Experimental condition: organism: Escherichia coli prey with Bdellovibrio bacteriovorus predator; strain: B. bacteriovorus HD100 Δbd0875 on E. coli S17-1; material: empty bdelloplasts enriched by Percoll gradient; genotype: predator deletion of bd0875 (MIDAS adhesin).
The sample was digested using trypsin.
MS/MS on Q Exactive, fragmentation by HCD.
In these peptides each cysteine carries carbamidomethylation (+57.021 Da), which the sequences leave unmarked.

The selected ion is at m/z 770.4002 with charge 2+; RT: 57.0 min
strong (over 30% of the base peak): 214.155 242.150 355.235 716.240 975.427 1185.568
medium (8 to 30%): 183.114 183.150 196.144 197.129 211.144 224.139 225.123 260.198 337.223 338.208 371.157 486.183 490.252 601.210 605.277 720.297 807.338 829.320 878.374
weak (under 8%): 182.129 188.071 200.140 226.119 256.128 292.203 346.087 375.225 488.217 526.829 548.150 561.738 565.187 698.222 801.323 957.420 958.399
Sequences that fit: {"QLLPLPASDDDDLK": "99%"}
Formula: C67H110N16O25; Monoisotopic mass: 1538.7828 Da; Mass error: +2.0 ppm; Cleavages seen: 9 of 13; Observed mass: 1538.786 Da; Order taken from the database: Q1-L2, P4-L5, S8-D9, L13-K14
Interpreted peaks: 260.198: y2 | 375.225: y3 | 490.252: y4 | 605.277: y5 | 807.338: y7 | 878.374: y8 | 975.427: y9 | 488.217: y9++ | 1185.568: y11 | 242.150: b2 | 355.235: b3 | 957.420: y9-H2O | 958.399: y9-NH3 | 224.139: b2-H2O | 225.123: b2-NH3 | 337.223: b3-H2O | 338.208: b3-NH3 | 214.155: a2 | 183.150: int(LP-CO) | 211.144: int(LP) | 256.128: int(PAS) | 346.087: int(DDD) | 371.157: int(PASD) | 486.183: int(PASDD) | 601.210: int(PASDDD)